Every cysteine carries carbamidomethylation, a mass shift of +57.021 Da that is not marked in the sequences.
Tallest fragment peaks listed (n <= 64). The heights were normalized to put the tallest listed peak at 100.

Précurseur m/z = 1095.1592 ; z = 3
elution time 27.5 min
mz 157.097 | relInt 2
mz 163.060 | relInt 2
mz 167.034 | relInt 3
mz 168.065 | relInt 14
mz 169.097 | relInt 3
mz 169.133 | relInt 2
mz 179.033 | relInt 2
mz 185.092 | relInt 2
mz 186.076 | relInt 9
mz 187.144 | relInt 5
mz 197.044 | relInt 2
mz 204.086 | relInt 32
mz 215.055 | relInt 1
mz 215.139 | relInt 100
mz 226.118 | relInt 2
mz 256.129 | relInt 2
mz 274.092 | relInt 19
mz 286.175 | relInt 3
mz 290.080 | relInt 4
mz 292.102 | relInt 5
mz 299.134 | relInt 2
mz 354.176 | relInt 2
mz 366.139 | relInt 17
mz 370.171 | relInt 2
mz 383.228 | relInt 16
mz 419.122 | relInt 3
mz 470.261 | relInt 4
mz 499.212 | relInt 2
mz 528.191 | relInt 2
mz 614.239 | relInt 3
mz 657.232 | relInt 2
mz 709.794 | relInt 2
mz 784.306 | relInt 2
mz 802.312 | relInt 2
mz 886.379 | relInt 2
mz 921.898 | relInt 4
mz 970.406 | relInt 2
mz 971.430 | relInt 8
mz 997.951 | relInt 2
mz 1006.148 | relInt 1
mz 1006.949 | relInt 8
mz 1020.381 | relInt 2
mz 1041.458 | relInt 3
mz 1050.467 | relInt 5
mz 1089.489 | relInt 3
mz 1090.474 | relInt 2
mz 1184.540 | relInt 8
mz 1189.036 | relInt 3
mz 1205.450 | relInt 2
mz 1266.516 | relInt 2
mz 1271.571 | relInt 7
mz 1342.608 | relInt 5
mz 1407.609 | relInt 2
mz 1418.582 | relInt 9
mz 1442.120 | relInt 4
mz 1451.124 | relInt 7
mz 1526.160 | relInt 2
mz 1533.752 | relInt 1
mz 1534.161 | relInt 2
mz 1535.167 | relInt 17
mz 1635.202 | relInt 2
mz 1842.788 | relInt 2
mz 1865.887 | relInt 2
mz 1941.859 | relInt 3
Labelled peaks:
215.139: b2
1535.167: b29 2+
383.228: y4
1418.582: b12
1184.540: y12
1006.949: b18 2+
971.430: b17 2+
1451.124: b27 2+
1271.571: y13
1050.467: b19 2+
187.144: a2
1342.608: y14
921.898: b16 2+
290.080: internal-CE
1442.120: b27-H2O 2+
470.261: y5
419.122: internal-CEE
169.097: internal-PA
614.239: internal-PSNAED
286.175: y3
1941.859: b17
1089.489: precursor-NH3 3+
1041.458: b19-H2O 2+
185.092: internal-SP
1407.609: b26 2+
709.794: b12 2+
370.171: internal-PSNA
1526.160: b29-H2O 2+
886.379: b15 2+
299.134: internal-PSN
256.129: internal-ASP
354.176: internal-PQQ
226.118: internal-PQ
1865.887: y19
499.212: internal-PSNAE
1205.450: b10
997.951: b18-H2O 2+
157.097: internal-SP-CO
1020.381: b8
1090.474: b20-NH3 2+
1842.788: b16
Peptide: TLCEEEEEGQGRPQQAVASPSNAEDTSPAPV
How sure: 90%
Other possibilities: nothing close
Modified residues: only the fixed ones | Molecular formula: C133H211N39O56S | Theoretical neutral mass: 3282.4583 Da | Precursor error: -0.8 ppm | Share of listed intensity explained: 67% | Bond coverage: 13 of 30 | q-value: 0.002 | Termini: one end was not made by the enzyme

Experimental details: Peptides were produced with trypsin as the protease. The fragmentation method was HCD.